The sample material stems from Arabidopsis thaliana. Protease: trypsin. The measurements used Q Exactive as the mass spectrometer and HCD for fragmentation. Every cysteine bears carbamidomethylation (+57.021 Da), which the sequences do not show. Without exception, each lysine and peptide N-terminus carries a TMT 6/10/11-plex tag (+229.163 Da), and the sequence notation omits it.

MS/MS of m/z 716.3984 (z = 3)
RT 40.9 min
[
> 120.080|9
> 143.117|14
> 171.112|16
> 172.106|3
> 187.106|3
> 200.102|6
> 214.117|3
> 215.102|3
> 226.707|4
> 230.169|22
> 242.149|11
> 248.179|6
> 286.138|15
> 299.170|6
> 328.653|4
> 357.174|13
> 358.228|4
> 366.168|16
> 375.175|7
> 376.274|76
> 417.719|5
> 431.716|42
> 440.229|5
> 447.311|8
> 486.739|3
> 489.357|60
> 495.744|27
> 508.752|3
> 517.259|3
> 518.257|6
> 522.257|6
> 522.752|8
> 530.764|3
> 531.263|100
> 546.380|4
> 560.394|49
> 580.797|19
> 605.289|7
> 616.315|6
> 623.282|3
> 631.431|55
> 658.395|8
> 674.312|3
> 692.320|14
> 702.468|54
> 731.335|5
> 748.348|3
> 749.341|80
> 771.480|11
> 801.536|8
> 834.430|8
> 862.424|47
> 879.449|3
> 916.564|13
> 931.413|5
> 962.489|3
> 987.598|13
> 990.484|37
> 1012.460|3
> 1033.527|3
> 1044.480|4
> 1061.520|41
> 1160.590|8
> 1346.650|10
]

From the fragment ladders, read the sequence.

At charge 3+, a precursor m/z of 716.3984 gives a neutral mass of 2146.173 Da.

Here is the y series, read from the C-terminus and starting from water plus a proton (19.018):
y1 376.274: +357.256 = K(+229.16)
y2 489.357: +113.083 = L/I
y3 560.394: +71.037 = A
y4 631.431: +71.037 = A
y5 702.468: +71.037 = A
y6 801.536: +99.068 = V
y7 916.564: +115.028 = D
y8 987.598: +71.034 = A
End of the y ladder to MH+: 1159.58 = an unread stretch

Take a proton (1.007) as the start and read the b series from the N-terminus:
b1 358.228: +357.221 = Q with the terminal +229.16
b2 518.257: +160.029 = C(+57.02)
b3 605.289: +87.032 = S
b4 692.320: +87.031 = S
b5 749.341: +57.021 = G
b6 862.424: +113.083 = L/I
b7 990.484: +128.060 = Q
b8 1061.520: +71.036 = A
b9 1160.590: +99.070 = V
b 1346.650: +186.060 = a gap (could be W, or A + D, or E + G, in either order)

The matching sequence is QCSSGLQAVADVAAAIK, which has a calculated mass of 2146.182 Da. The ladders do not distinguish L from I.

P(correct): 99%
Fragment assignments: b5 at 749.34; y1 at 376.27; y2 at 489.36; y4 at 631.43; y5 at 702.47; y3 at 560.39; b6 at 862.42; b8 at 1061.52; b7 at 990.48; cleaved tag at 230.17; int. GL at 171.11; int. VAD at 286.14; b4 at 692.32; int. GL-CO at 143.12; y8 at 987.60; int. AVAD at 357.17; y7 at 916.56; int. LQ at 242.15; b11 at 1346.65; y6 at 801.54; b9 at 1160.59; a6 at 834.43; b3 at 605.29; b2 at 518.26; int. GLQ at 299.17; int. QA at 200.10; b5-H2O at 731.34; b1 at 358.23; b4-H2O at 674.31; a7 at 962.49; int. DV-CO at 187.11; int. DV at 215.10; int. AAA at 214.12; a8 at 1033.53; int. QA-CO at 172.11